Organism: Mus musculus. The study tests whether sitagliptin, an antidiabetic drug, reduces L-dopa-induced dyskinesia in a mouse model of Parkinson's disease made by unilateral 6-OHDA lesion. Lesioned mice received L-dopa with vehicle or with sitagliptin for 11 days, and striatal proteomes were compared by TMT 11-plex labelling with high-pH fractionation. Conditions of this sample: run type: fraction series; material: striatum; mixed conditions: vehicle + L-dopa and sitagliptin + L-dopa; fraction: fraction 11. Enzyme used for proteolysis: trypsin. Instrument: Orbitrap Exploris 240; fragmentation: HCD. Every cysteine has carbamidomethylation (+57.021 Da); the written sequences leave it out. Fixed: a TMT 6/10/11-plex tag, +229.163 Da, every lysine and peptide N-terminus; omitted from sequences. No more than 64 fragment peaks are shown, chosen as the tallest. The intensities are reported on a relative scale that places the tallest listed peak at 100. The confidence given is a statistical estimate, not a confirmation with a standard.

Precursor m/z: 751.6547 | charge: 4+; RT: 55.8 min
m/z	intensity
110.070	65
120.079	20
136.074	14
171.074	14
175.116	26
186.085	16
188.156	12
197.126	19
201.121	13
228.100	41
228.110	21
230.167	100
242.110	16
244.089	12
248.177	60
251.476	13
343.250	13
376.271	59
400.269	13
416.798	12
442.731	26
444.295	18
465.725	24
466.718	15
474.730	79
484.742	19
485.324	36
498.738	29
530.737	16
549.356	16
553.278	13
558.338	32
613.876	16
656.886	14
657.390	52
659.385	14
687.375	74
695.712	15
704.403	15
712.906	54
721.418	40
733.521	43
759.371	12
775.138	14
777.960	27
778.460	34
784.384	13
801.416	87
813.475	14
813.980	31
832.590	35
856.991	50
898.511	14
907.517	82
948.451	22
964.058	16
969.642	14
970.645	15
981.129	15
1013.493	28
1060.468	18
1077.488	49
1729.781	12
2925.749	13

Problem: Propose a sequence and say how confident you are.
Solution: {"LTNENM[Oxidation]EITSALQSEQHVKK": "99%"}

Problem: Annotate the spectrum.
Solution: 110.070 (imm(H)), 230.167 (intact tag), 244.089 (NE internal), 343.250 (b1), 376.271 (y1), 416.798 (y3++), 444.295 (b2), 485.324 (y4++), 549.356 (y5++), 558.338 (b3), 613.876 (y6++), 657.390 (y7++), 659.385 (a4), 687.375 (b4), 712.906 (y8-NH3++), 721.418 (y8++), 733.521 (y2), 777.960 (y9++), 778.460 (y9++ iso1), 784.384 (b5-NH3), 801.416 (b5), 813.475 (y10++), 832.590 (y3), 856.991 (y11++), 898.511 (y12-H2O++), 907.517 (y12++), 948.451 (b6), 964.058 (y13++), 969.642 (y4), 970.645 (y4 iso1), 1013.493 (b7-CH4SO), 1060.468 (b7-NH3), 1077.488 (b7)

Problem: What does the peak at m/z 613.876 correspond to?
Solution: The annotation at m/z 613.876 is y6++, which stands for the last 6 residues (EQHVKK), charge 2+.

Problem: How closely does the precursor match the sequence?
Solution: Theoretical m/z 751.6652; mass error -13.9 ppm.

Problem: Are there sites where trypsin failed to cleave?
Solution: The sequence shows 1: after K19.

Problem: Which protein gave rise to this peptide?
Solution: Golgin subfamily A member 2 (Golga2, Q921M4), residues 559 to 578.